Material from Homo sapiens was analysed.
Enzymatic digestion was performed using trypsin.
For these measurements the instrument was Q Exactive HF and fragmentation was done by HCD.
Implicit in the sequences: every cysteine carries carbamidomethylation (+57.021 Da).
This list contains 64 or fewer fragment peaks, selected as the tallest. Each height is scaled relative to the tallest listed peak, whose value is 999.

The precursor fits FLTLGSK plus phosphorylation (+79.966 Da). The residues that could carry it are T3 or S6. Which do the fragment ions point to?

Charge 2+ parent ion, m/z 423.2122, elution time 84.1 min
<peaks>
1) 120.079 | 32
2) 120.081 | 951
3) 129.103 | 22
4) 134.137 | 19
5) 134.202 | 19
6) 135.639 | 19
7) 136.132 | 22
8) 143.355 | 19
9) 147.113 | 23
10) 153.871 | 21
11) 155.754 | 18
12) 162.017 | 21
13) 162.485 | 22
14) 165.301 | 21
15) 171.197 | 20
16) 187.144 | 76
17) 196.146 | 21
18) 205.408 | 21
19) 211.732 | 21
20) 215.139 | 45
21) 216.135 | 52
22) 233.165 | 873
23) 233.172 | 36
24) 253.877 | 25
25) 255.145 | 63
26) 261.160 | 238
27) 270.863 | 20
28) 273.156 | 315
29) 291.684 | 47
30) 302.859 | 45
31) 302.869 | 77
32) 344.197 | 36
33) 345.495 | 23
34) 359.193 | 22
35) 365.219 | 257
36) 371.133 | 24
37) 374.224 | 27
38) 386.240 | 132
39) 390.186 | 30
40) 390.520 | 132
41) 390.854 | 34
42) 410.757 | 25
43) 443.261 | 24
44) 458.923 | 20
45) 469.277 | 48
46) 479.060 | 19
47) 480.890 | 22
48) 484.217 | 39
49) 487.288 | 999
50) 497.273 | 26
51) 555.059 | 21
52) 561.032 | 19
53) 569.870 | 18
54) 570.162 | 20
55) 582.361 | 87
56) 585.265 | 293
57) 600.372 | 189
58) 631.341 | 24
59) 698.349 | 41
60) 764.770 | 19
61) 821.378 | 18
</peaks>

Result: site S6, FLTLGS(ph)K. y3 at 371.133 and y4 at 484.217: consistent with S6, not with T3.

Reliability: firm, 99%
Ion assignments: y5-H3PO4 = 487.288 | Imm-F = 120.081 | a2 = 233.165 | y3-H3PO4 = 273.156 | y5 = 585.265 | b2 = 261.160 | y6-H3PO4 = 600.372 | y4-H3PO4 = 386.240 | internal LT-CO = 187.144 | y2-H3PO4 = 216.135 | internal LT = 215.139 | y6 = 698.349 | y4 = 484.217 | b3-H2O = 344.197 | precursor-H3PO4 2+ = 374.224 | y3 = 371.133 | y1 = 147.113 | y1-H2O = 129.103